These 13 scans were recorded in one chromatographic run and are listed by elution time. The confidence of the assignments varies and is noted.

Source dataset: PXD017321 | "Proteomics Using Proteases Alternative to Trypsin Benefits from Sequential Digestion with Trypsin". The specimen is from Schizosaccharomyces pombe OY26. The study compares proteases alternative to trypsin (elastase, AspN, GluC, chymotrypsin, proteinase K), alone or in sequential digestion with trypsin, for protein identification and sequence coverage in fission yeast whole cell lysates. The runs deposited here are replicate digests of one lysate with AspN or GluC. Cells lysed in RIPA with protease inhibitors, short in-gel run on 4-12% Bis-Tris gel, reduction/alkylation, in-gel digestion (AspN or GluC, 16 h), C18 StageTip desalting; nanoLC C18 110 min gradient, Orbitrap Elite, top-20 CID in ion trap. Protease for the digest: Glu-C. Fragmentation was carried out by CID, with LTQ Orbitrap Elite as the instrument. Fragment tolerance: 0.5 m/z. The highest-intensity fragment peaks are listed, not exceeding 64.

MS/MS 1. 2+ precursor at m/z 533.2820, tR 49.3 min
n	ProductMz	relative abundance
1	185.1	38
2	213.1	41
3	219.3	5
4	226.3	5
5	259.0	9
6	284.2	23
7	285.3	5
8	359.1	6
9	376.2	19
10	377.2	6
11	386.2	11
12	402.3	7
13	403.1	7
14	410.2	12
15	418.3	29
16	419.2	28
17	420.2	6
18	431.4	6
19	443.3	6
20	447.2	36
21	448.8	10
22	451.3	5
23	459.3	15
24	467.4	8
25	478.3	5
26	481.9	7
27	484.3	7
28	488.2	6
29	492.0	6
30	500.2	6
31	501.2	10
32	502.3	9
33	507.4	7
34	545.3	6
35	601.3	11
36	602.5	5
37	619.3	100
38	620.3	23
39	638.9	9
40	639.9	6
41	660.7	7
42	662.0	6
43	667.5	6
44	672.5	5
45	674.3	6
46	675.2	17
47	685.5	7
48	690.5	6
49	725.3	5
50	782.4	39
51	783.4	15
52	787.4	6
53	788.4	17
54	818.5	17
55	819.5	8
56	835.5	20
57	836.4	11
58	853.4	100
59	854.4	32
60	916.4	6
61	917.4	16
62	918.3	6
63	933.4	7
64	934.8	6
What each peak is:
376.2 y(3) +KDN
619.3 y(6) +TAA
782.4 y(7) +Y
853.4 y(8) +A
213.1 b(2) +LV
284.2 b(3) +A
690.5 b(7)
818.5 b(8) +K
933.4 b(9) +D
359.1 y(3)-NH3
500.2 y(5)-H2O
501.2 y(5)-NH3
835.5 y(8)-H2O
418.3 y(8)-H2O^2
916.4 b(9)-NH3
185.1 a(2)
447.2 y(4) or b(4)
601.3 b(6)-H2O or y(6)-H2O
377.2 y(3) iso1
620.3 y(6) iso1
783.4 y(7) iso1
819.5 b(8) iso1
854.4 y(8) iso1
Candidate: LVAYTAAKDN (prob. 99%)
Molecular formula: C47H76N12O16
Termini: one end was not made by the enzyme

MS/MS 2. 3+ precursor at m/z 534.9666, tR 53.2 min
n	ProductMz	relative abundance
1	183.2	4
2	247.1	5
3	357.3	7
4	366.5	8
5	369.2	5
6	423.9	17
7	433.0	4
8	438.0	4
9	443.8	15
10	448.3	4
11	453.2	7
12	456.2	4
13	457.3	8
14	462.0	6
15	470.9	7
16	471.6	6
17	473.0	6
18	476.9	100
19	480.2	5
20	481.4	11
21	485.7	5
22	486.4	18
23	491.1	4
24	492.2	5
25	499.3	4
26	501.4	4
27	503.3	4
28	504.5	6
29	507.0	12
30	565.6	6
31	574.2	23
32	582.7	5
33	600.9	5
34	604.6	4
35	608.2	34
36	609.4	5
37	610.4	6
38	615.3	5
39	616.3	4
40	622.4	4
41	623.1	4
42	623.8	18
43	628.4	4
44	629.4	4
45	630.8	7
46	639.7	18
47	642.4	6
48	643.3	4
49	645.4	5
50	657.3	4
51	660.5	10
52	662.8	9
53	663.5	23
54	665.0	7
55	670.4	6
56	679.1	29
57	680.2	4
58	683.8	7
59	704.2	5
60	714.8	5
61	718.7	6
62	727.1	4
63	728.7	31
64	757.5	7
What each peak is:
457.3 y(4)
757.5 y(7) +DGK
660.5 b(5)
423.9 b(7)^2 +AD
481.4 b(8)^2 +D
574.2 b(10)^2 +GK
679.1 b(12)^2 +PL
728.7 b(13)^2 +V
486.4 b(13)^3
Candidate: VLRYKADDGKPLVE (prob. 99%)
Molecular formula: C72H119N19O22
Termini: one end was not made by the enzyme

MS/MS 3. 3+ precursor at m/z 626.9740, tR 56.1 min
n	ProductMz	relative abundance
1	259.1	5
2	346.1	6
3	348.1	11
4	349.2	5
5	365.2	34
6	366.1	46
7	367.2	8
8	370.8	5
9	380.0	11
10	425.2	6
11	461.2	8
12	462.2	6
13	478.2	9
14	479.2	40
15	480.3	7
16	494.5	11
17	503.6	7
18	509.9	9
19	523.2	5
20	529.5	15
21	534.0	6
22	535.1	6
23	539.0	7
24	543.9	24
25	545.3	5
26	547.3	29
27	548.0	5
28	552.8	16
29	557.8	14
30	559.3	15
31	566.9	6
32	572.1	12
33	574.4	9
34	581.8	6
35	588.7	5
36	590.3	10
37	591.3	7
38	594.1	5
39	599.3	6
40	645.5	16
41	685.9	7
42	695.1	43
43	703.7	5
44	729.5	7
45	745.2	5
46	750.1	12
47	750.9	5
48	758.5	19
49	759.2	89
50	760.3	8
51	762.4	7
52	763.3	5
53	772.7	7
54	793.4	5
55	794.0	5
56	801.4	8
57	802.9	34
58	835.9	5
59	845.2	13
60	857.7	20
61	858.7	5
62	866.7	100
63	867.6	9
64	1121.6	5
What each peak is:
590.3 y(5)
762.4 y(7) +N(+0.98)G
1121.6 y(10) +PYV
758.5 b(7)
380.0 b(7)^2
509.9 b(9)^2 +PY
559.3 b(10)^2 +V
645.5 b(12)^2 +N(+0.98)G
695.1 b(13)^2 +V
759.2 b(14)^2 +Q
802.9 b(15)^2 +S
866.7 b(16)^2 +Q
259.1 y(2)-NH3
750.1 b(14)-H2O^2
572.1 y(5)-H2O or b(16)-H2O^3
Candidate: KKDVASEPYVN(+0.98)GVQSQE (prob. 95%)
Molecular formula: C80H127N21O31

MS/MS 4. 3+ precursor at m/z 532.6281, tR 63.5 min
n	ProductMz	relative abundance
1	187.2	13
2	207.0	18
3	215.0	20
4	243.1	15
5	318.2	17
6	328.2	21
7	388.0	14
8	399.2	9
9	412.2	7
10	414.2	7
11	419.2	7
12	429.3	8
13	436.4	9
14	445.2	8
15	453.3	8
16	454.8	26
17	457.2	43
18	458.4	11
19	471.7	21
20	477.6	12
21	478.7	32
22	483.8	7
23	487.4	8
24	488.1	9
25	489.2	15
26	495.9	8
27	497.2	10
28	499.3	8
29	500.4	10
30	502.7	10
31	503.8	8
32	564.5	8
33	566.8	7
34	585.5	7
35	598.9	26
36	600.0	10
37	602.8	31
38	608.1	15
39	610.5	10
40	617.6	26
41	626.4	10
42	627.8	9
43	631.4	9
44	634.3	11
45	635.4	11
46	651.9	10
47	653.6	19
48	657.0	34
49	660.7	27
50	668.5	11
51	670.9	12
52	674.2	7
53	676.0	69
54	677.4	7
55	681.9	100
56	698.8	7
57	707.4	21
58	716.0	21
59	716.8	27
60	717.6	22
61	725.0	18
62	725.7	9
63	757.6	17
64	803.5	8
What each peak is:
436.4 y(4)
564.5 y(5) +K
677.4 y(6) +I
617.6 y(11)^2
681.9 y(13)^2 +GA
716.8 y(14)^2 +A
478.7 y(14)^3
651.9 b(13)^2
716.0 b(14)^2 +K
419.2 y(4)-NH3
Candidate: YAGAHAGKYIKAAKF (prob. 99%)
Molecular formula: C76H114N20O18
Termini: one end was not made by the enzyme

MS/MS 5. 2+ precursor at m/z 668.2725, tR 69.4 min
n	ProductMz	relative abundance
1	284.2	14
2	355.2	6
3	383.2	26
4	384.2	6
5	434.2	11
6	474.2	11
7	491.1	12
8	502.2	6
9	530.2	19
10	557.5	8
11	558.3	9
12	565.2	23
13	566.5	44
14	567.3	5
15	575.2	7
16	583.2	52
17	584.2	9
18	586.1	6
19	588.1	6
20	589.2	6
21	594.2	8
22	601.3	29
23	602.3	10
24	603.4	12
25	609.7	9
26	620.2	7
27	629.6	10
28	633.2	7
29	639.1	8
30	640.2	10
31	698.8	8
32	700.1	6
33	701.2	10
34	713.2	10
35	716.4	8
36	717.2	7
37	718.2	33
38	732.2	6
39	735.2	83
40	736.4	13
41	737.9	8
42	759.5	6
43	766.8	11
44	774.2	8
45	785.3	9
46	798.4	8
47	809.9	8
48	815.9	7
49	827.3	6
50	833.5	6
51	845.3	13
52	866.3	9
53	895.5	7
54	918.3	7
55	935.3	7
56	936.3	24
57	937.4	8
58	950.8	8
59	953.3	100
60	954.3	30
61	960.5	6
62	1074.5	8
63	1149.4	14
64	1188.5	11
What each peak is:
491.1 y(4)
620.2 y(5) +E
735.2 y(6) +D
866.3 y(7) +M
953.3 y(8) +S
1149.4 y(10) +PV
284.2 b(3) +SVP
383.2 b(4) +V
601.3 b(6) +SM
716.4 b(7) +D
845.3 b(8) +E
960.5 b(9) +D
1074.5 b(10) +N
1188.5 b(11) +N
474.2 y(4)-NH3
935.3 y(8)-H2O
936.3 y(8)-NH3
583.2 b(6)-H2O
827.3 b(8)-H2O
355.2 a(4)
384.2 b(4) iso1
584.2 b(6)-H2O iso1
602.3 b(6) iso1
937.4 y(8)-NH3 iso1
954.3 y(8) iso1
Candidate: SVPVSMDEDNNE (prob. 99%)
Molecular formula: C52H82N14O25S
Termini: one end was not made by the enzyme

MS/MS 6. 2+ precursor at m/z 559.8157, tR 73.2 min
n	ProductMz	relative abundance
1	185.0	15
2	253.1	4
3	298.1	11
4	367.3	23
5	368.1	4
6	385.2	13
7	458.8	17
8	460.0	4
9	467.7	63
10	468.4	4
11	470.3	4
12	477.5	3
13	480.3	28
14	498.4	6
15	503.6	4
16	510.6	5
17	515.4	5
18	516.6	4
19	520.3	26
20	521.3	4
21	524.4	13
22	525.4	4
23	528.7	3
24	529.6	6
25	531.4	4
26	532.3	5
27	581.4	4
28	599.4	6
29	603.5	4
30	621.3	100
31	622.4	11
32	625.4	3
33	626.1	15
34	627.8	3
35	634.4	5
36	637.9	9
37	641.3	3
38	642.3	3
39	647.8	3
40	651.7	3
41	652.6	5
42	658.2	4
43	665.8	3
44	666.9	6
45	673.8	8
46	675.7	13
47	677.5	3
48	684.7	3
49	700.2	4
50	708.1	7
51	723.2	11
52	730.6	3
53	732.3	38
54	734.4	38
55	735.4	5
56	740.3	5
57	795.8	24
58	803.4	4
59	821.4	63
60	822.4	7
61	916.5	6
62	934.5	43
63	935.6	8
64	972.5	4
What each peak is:
520.3 y(4)
621.3 y(5) +T
734.4 y(6) +I
821.4 y(7) +S
934.5 y(8) +L
467.7 y(8)^2
524.4 y(9)^2 +I
185.0 b(2) +AI
298.1 b(3) +L
385.2 b(4) +S
498.4 b(5) +I
599.4 b(6) +T
972.5 b(9) +C(+57.02)NV
803.4 y(7)-H2O
916.5 y(8)-H2O
458.8 y(8)-H2O^2
367.3 b(4)-H2O
480.3 b(5)-H2O
581.4 b(6)-H2O
521.3 y(4) iso1
622.4 y(5) iso1
735.4 y(6) iso1
822.4 y(7) iso1
935.6 y(8) iso1
Candidate: AILSITC(+57.02)NVK (prob. 99%)
Molecular formula: C48H87N13O15S
Termini: one end was not made by the enzyme

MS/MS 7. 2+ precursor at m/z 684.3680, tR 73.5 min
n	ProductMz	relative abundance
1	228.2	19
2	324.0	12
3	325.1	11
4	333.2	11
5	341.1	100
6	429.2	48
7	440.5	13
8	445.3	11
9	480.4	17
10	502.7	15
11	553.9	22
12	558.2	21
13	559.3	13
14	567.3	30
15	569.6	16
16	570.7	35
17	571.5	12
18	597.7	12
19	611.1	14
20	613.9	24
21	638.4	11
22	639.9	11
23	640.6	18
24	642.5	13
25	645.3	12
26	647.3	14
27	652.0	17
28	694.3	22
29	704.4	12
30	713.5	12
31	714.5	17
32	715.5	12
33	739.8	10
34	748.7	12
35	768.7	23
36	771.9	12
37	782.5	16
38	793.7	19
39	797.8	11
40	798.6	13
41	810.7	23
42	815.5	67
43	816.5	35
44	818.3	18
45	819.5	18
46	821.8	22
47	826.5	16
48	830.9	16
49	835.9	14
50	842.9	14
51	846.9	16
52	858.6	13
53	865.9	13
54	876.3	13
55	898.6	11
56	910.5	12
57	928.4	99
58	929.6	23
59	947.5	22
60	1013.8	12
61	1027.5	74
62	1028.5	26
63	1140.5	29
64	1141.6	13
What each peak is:
558.2 y(5)
815.5 y(7) +TR
928.4 y(8) +L
1027.5 y(9) +V
1140.5 y(10) +L
570.7 y(10)^2
228.2 b(2) +NL
341.1 b(3) +L
947.5 b(8)
782.5 a(7)
816.5 y(7) iso1
1028.5 y(9) iso1
1141.6 y(10) iso1
Candidate: NLLVLTRHGESE (prob. 99%)
Molecular formula: C58H98N18O20
Termini: one end was not made by the enzyme

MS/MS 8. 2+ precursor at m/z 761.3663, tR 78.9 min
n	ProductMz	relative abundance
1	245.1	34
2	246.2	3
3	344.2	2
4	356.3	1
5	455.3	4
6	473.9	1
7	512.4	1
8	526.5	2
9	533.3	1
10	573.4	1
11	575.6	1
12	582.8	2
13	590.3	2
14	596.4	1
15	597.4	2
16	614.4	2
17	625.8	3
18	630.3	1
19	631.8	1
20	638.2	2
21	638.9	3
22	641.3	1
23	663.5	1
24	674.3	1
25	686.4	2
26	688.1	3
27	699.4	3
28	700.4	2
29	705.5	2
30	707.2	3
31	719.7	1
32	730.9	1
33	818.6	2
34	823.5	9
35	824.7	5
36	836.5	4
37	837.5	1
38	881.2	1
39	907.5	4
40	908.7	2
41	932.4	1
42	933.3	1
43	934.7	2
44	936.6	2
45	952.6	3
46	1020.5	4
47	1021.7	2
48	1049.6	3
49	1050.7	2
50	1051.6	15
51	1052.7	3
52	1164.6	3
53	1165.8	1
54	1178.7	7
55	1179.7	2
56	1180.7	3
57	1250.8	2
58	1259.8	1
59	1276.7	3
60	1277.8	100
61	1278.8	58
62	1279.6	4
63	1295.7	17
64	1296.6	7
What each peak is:
245.1 y(2) +PE
344.2 y(3) +V
699.4 y(6) +PEE
836.5 y(7) +H
907.5 y(8) +A
1020.5 y(9) +I
1180.7 y(10) +C(+57.02)
1295.7 y(11) +N(+0.98)
823.5 b(7)
1049.6 b(9) +PE
1178.7 b(10) +E
1277.8 b(11) +V
455.3 y(4)-H2O
818.6 y(7)-H2O
700.4 y(6) iso1
837.5 y(7) iso1
908.7 y(8) iso1
1021.7 y(9) iso1
1050.7 b(9) iso1
1179.7 b(10) iso1
1278.8 b(11) iso1
1296.6 y(11) iso1
Candidate: LIN(+0.98)C(+57.02)IAHPEEVPE (prob. 98%)
Molecular formula: C66H104N16O23S

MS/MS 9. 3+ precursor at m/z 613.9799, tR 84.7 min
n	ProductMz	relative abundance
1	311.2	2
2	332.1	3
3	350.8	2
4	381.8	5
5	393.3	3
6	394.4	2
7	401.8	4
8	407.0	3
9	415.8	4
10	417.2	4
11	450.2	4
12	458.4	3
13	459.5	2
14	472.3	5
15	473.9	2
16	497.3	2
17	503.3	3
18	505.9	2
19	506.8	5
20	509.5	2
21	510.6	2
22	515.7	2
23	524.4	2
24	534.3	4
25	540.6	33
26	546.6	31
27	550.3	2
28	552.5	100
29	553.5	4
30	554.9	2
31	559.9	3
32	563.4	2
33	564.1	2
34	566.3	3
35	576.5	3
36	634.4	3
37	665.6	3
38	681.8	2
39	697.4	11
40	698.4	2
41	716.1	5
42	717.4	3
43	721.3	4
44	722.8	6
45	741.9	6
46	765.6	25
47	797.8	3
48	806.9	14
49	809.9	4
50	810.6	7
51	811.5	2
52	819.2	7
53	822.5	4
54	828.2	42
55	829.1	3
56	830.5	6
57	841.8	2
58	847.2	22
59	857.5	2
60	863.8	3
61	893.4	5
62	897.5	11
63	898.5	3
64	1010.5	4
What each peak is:
634.4 y(5)
721.3 y(6) +S
822.5 y(7) +T
893.4 y(8) +A
722.8 y(13)^2
828.2 y(15)^2 +PL
552.5 y(15)^3
509.5 b(10)^2
559.9 b(11)^2 +T
Candidate: LAPLDSHLVATSTTFHE as its M+1 isotope (prob. 98%)
Molecular formula: C82H127N21O27

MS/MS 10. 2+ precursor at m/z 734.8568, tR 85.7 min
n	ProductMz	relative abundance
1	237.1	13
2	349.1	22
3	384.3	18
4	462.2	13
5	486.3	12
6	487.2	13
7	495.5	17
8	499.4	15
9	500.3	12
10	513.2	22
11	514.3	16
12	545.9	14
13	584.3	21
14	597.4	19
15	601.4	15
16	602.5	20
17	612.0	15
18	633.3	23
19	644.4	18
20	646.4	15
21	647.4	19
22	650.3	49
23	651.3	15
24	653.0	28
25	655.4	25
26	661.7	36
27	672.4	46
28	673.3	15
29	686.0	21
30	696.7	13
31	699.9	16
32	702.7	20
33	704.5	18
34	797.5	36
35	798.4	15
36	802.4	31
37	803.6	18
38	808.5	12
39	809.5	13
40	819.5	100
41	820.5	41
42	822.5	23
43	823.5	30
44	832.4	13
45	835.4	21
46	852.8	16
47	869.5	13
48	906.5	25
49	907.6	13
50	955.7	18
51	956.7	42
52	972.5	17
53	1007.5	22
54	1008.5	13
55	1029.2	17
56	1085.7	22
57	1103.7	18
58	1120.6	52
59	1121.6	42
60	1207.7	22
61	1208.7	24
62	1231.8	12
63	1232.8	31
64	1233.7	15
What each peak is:
349.1 y(3) +SNE
462.2 y(4) +L
650.3 y(6) +ST
797.5 y(7) +F
487.2 b(4)
601.4 b(5) +N
672.4 b(6) +A
819.5 b(7) +F
906.5 b(8) +S
1007.5 b(9) +T
1120.6 b(10) +L
1207.7 b(11) +S
633.3 y(6)-NH3
584.3 b(5)-NH3
655.4 b(6)-NH3
802.4 b(7)-NH3
644.4 a(6)
651.3 y(6) iso1
673.3 b(6) iso1
798.4 y(7) iso1
803.6 b(7)-NH3 iso1
820.5 b(7) iso1
907.6 b(8) iso1
1008.5 b(9) iso1
1121.6 b(10) iso1
Candidate: (+26.02)-AKNFNAFSTLSNE (prob. 80%)

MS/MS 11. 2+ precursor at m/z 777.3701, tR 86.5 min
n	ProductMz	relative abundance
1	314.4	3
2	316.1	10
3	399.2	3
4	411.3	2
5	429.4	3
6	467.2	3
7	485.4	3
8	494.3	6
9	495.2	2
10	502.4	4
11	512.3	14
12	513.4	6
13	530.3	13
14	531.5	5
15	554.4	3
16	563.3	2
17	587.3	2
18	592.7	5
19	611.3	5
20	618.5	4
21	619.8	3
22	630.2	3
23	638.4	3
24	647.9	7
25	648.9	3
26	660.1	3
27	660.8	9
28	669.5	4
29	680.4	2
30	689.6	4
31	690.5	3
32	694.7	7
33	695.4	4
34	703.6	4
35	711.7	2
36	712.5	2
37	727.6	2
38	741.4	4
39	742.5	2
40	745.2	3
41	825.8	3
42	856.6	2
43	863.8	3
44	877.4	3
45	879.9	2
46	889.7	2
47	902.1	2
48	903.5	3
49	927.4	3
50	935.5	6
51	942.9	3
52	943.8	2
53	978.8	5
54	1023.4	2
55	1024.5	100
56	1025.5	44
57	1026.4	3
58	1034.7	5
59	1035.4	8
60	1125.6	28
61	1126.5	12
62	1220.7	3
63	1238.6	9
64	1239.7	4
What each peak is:
741.4 y(6)
1024.5 y(9) +PAD
1125.6 y(10) +T
563.3 y(10)^2
1238.6 y(11) +L
316.1 b(3) +SEV
429.4 b(4) +L
530.3 b(5) +T
1220.7 y(11)-H2O
411.3 b(4)-H2O
512.3 b(5)-H2O
680.4 b(7)-H2O
502.4 a(5)
742.5 y(6) iso1
1025.5 y(9) iso1
1126.5 y(10) iso1
1239.7 y(11) iso1
Candidate: SEVLTPADDIN(+0.98)HIE (prob. 75%)

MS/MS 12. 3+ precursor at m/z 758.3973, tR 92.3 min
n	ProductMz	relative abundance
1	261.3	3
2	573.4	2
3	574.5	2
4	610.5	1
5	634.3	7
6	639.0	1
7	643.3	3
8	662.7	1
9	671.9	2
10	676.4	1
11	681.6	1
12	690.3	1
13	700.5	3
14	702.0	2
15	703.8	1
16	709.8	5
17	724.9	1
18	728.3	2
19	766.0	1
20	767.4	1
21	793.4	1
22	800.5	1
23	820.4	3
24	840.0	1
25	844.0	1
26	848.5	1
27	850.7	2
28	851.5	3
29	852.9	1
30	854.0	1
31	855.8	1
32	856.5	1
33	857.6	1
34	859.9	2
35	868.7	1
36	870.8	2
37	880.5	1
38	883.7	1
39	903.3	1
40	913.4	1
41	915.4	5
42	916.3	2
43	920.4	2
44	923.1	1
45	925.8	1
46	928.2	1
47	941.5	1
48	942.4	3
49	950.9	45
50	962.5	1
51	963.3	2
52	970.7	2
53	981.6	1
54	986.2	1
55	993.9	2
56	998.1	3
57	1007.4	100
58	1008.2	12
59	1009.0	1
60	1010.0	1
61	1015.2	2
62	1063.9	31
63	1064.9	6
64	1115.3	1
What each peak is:
261.3 y(2) +LE
573.4 y(6)
700.5 b(12)^2
950.9 b(18)^2
1007.4 b(19)^2 +I
671.9 b(19)^3
1063.9 b(20)^2 +L
998.1 b(19)-H2O^2
Candidate: ILKRDASWTNVDVSN(+0.98)GAAILE (prob. 80%)

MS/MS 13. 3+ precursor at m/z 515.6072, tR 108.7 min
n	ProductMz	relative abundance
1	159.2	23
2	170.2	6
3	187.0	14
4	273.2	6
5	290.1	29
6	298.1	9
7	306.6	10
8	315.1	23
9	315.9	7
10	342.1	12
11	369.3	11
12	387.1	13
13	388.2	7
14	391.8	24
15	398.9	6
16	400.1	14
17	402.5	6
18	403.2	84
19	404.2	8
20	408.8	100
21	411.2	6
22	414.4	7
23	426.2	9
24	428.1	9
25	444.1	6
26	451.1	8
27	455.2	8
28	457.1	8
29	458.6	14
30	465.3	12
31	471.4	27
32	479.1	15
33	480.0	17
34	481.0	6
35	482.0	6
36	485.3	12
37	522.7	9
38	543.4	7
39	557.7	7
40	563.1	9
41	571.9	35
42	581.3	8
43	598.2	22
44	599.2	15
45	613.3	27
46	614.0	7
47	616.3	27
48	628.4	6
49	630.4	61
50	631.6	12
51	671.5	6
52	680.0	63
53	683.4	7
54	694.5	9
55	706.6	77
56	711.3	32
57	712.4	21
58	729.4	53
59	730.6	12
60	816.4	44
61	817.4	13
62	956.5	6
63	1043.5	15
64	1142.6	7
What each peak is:
290.1 y(2) +RD
403.2 y(3) +I
630.4 y(5) +QV
816.4 y(6) +W
408.8 y(6)^2
465.3 y(7)^2 +I
680.0 y(11)^2
187.0 b(2) +SV
388.2 b(4) +SN
616.3 b(6) +DL
458.6 b(8)^2 +IW
1043.5 b(9) +Q
522.7 b(9)^2
1142.6 b(10) +V
571.9 b(10)^2
628.4 b(11)^2 +I
706.6 b(12)^2 +R
613.3 y(5)-NH3
598.2 b(6)-H2O
711.3 b(7)-H2O
485.3 y(4)-NH3 or b(5)-H2O
729.4 b(7) or y(12)^2
404.2 y(3) iso1
631.6 y(5) iso1
817.4 y(6) iso1
Candidate: SVSNDLIWQVIRD (prob. 99%)
Molecular formula: C68H109N19O22
Termini: one end was not made by the enzyme